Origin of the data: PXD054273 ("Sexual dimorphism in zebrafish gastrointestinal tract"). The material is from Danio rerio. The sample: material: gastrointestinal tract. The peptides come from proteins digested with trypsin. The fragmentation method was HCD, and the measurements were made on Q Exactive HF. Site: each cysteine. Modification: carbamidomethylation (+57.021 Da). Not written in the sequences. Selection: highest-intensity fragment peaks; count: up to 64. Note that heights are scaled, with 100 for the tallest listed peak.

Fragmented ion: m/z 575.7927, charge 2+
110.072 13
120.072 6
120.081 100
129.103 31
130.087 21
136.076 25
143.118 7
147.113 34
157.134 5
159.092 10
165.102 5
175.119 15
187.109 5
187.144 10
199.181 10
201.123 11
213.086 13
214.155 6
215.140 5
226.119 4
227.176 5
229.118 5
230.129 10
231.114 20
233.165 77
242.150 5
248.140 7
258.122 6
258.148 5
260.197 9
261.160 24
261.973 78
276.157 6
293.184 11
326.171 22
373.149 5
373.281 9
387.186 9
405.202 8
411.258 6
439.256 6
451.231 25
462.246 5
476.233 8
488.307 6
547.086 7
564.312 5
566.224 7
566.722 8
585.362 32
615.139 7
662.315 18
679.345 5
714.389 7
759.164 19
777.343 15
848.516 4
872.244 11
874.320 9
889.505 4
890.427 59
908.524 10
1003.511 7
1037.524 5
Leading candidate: FILDWAEEK
ID confidence: near certain, 99%
Mods: none
Elemental formula: C55H79N11O16
Theoretical neutral mass: 1149.5706 Da
Mass error: +0.2 ppm
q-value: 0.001
Stretches of unproven order: none
Assignments: 120.08 -> immonium F, 129.10 -> y1-H2O, 130.09 -> y1-NH3, 147.11 -> y1, 159.09 -> immonium W, 199.18 -> internal IL-CO, 201.12 -> internal LD-CO, 227.18 -> internal IL, 229.12 -> internal LD, 233.17 -> a2, 258.15 -> y2-H2O, 261.16 -> b2, 276.16 -> y2, 373.15 -> internal DWA, 387.19 -> y3-H2O, 405.20 -> y3, 476.23 -> y4, 662.32 -> y5, 777.34 -> y6, 890.43 -> y7, 1003.51 -> y8